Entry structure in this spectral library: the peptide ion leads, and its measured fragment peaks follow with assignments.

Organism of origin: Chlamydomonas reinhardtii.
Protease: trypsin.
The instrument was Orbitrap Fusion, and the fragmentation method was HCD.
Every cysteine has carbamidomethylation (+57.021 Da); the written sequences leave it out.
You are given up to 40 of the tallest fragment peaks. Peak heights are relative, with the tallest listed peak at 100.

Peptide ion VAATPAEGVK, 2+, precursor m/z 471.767
173.483[100%]
600.335[56%] <y_6>
772.421[38%] <y_8>
171.113[32%] <b_2>
843.458[25%] <y_9>
143.118[23%] <a_2>
701.382[17%] <y_7>
173.478[16%]
754.410[10%] <y_8-H2O>
300.670[10%] <y_6++>
454.230[8%] <int. PAEGV>
343.198[8%] <b_4>
303.202[7%] <y_3>
297.670[7%]
426.233[7%]
432.245[7%] <y_4>
664.865[7%]
930.382[7%]
129.102[7%] <y_1-H2O>
388.027[7%]
724.308[7%]
389.663[6%]
244.129[6%] <int. AAT>
864.022[6%]
668.605[6%]
629.149[6%]
334.122[6%]
535.330[6%]
444.224[6%]
745.715[6%]
880.633[6%]
307.819[6%]
136.380[6%]
524.959[6%]
754.080[6%]
402.182[6%]
529.102[6%]
856.892[6%]
600.742[6%]
589.086[6%]
Certainty: secure, 99%

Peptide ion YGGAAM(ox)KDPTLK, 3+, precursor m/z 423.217
136.076[100%] <imm. Y>
173.482[49%]
458.296[29%] <y_4>
552.788[18%] <y_11++>
129.102[17%] <y_1-H2O>
520.789[15%] <y_11-CH4SO++>
147.113[14%] <y_1>
150.782[13%]
147.044[12%]
583.282[12%]
647.282[12%]
186.087[11%] <int. GGA>
119.049[10%]
486.302[8%]
211.009[8%]
150.787[8%]
260.196[8%] <y_2>
492.280[8%] <y_10-CH4SO++>
585.288[7%]
130.086[7%] <y_1-NH3>
701.419[7%] <y_6>
175.119[6%]
713.381[6%]
485.271[6%]
210.025[6%]
150.795[6%]
658.386[5%]
150.773[5%]
614.313[5%]
155.081[5%]
275.125[5%]
610.271[5%]
524.777[5%] <y_10++ iso1>
141.065[5%]
150.777[5%]
524.278[5%] <y_10++>
644.370[5%]
447.209[5%]
625.789[5%]
213.005[5%]
Certainty: secure, 99%

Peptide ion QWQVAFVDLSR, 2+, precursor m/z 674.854
173.483[100%]
665.848[26%] <parent-H2O++>
807.436[19%] <y_7>
906.504[15%] <y_8>
736.398[11%] <y_6>
426.177[11%] <b_3-NH3>
589.329[10%] <y_5>
287.150[8%] <a_2>
298.119[6%] <b_2-NH3>
375.236[6%] <y_3>
959.629[6%]
120.081[5%] <imm. F>
589.910[5%]
297.119[5%]
152.057[5%]
564.201[5%]
1034.560[5%] <y_9>
270.124[5%]
136.076[5%]
216.097[5%]
1135.402[5%]
1315.769[5%]
998.332[5%]
603.791[5%]
129.102[5%]
1000.443[5%]
516.391[5%]
1003.687[5%]
1041.350[5%]
1108.930[5%]
1249.581[5%]
699.268[5%]
201.123[5%]
1269.187[4%]
1108.120[4%]
641.767[4%]
1339.364[4%]
1297.152[4%]
696.853[4%]
716.028[4%]
Certainty: secure, 99%